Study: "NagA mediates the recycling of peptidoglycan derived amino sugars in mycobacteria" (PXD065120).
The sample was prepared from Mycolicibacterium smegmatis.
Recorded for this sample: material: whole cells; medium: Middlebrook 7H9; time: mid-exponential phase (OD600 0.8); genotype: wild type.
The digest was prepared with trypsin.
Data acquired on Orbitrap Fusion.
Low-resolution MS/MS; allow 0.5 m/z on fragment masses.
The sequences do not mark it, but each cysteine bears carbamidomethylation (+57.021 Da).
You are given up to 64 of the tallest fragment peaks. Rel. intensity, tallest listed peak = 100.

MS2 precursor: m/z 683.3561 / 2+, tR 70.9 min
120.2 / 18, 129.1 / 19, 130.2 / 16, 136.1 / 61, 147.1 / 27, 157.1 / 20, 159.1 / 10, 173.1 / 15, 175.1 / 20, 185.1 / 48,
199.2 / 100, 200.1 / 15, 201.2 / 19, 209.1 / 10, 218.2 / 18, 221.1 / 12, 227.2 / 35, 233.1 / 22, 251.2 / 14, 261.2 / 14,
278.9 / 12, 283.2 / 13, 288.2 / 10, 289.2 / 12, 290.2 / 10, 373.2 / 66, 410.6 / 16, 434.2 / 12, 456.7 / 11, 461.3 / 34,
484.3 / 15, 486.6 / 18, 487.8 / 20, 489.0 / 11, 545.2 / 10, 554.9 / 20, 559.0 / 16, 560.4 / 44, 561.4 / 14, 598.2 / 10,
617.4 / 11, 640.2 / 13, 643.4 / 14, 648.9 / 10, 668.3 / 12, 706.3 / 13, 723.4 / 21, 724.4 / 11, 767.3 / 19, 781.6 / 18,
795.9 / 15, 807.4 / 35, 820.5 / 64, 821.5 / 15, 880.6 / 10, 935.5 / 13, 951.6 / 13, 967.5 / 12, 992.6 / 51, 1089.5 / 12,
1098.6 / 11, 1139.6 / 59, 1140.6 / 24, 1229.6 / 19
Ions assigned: 199.2 a2, 373.2 y3, 1139.6 y10, 992.6 y9, 227.2 b2, 807.4 y7, 147.1 y1, 1140.6 y10 M+1, 129.1 y1-H2O, 120.2 immonium F, 643.4 b6-NH3, 706.3 y6, 935.5 y8, 209.1 b2-H2O
Ranking: {"LIFGQTFADPEK": "99%"}
Modified residues: none
Calculated monoisotopic mass: 1364.6976 Da
Precursor error: +0.0 ppm
Cleavages seen: 7 of 11
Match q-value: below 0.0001
Measured neutral mass: 1364.698 Da